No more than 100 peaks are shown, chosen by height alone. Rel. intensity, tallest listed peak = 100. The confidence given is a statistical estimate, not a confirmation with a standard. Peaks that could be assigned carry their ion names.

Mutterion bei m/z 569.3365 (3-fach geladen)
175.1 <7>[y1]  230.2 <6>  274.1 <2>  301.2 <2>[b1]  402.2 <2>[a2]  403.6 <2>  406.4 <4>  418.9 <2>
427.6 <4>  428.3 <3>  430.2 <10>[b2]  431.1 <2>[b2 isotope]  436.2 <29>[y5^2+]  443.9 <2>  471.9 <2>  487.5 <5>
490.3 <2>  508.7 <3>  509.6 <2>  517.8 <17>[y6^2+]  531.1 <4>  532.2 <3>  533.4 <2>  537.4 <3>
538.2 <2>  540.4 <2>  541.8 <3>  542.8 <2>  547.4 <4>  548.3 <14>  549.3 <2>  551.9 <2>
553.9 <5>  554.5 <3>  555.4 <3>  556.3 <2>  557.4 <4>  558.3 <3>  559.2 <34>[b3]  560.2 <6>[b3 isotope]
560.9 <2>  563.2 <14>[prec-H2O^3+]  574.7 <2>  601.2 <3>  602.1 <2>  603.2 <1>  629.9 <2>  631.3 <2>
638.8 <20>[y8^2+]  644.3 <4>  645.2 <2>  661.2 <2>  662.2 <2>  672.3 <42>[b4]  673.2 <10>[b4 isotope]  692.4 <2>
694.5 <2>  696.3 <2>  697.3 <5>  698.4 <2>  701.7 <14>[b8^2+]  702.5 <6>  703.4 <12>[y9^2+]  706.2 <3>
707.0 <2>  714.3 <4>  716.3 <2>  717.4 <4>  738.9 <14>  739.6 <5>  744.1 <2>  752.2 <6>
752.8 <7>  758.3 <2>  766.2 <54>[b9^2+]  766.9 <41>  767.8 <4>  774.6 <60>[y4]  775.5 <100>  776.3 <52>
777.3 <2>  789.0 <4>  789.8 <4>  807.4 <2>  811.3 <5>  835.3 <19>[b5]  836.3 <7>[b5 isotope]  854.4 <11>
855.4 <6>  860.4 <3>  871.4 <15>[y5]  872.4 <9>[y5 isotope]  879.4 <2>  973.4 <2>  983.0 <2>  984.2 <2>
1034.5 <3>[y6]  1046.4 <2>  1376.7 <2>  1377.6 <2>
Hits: {"(+229.16)-AEEIYPIK(+229.16)ER": "99%"}
Monoisotopic mass: 1704.9816 Da
Mass error: +3.5 ppm
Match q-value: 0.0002
Neutral mass: 1704.988 Da
Residues the ladder does not order: I7-K8

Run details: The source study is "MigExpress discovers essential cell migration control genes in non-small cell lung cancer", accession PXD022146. Species: Homo sapiens. Experimental condition: material: cultured cells (cell lysate); medium: RPMI with 10% FBS. Cleaved with trypsin. Fragment spectra were generated by CID and measured on Orbitrap Fusion Lumos. Fragments were measured at unit resolution, so match them within 0.5 m/z.